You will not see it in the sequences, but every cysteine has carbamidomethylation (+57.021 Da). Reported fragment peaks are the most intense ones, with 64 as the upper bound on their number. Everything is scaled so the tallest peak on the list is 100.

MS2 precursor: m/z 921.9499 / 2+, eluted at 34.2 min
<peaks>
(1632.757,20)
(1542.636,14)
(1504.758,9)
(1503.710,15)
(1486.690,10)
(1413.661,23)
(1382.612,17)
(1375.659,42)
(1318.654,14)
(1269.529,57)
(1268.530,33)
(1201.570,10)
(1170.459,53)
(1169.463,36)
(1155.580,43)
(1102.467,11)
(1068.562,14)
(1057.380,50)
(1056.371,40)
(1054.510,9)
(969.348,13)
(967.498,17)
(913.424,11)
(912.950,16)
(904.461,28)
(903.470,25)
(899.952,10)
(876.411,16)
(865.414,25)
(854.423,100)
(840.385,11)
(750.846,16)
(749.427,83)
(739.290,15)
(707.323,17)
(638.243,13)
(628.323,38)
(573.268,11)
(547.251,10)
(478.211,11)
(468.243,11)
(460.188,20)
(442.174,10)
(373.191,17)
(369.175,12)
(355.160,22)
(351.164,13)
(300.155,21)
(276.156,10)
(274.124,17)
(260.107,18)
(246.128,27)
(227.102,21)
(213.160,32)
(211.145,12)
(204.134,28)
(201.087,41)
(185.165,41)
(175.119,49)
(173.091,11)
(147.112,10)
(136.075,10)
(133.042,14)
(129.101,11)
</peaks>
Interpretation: IPEQGYSTLPEPCPVR
Conf.: 99%
Not ruled out: none in contention
Modified residues: only the fixed ones; Chemical formula: C81H127N21O26S; Calculated monoisotopic mass: 1841.8982 Da; Matched intensity: 33%; Source protein: Uncharacterized protein (LOC783113, A0A3Q1LK53); Position in protein: 54-69; Precursor neutral mass: 1841.885 Da; Order not fixed by the main ion series: P10-E11, P12-V15
Annotated peaks:
175.119	y1+
628.323	y5+
854.423	y7+
967.498	y8+
1068.562	y9+
1155.580	y10+
1318.654	y11+
1375.659	y12+
1503.710	y13+
1632.757	y14+
865.414	y15++
211.145	b2+
468.243	b4+
876.411	b8+
1486.690	y13-NH3+
912.950	parent-H2O++
355.160	internal-PEQ
133.042	imm C(cam)
136.075	imm Y
Likely interfering peptide: EAVCIVLSDDTCSDEK [z=2] - y1+ 147.112, b2+ 201.087, y2+ 276.156, b3+ 300.155, b4+ 460.188, y4+ 478.211, b5+ 573.268, y5+ 638.243, y6+ 739.290, y8+ 969.348, y9+ 1056.371, y10+ 1169.463, y11+ 1268.530

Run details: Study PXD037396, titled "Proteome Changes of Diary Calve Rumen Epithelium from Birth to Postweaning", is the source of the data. Taxonomy: Bos taurus. Sample details: strain: Holstein; material: rumen epithelium. Digestion of the proteins employed trypsin. The mass spectrometer used was Q Exactive HF, with HCD as the fragmentation method.